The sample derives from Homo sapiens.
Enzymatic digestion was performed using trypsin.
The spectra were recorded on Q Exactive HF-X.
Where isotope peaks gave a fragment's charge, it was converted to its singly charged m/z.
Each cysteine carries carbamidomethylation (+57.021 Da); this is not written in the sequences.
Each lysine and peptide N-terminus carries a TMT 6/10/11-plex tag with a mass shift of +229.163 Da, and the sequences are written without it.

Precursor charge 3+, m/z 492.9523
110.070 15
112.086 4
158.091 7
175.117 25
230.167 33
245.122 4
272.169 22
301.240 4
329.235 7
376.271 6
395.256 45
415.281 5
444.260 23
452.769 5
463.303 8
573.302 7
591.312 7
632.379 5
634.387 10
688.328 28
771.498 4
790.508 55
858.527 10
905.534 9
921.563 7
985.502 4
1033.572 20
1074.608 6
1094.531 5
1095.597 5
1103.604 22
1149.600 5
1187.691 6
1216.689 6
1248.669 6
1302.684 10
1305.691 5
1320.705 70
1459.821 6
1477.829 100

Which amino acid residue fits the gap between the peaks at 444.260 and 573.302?
Subtraction gives 129.042, which matches the residue mass of glutamate (E) (129.043).

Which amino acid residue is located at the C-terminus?
Arginine, R.

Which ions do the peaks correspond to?
175.117 is y1 | 395.256 is y5²⁺ | 452.769 is y6²⁺ | 1033.572 is y7 | 329.235 is b1 | 444.260 is b2 | 573.302 is b3 | 688.328 is b4 | 158.091 is y1-NH3 | 245.122 is y2-NH3 | 771.498 is y5-H2O | 301.240 is a1 | 112.086 is imm. R-NH3 | 230.167 is tag ion

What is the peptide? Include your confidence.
{"VDEN[+0.9840]GKISR": "confident"}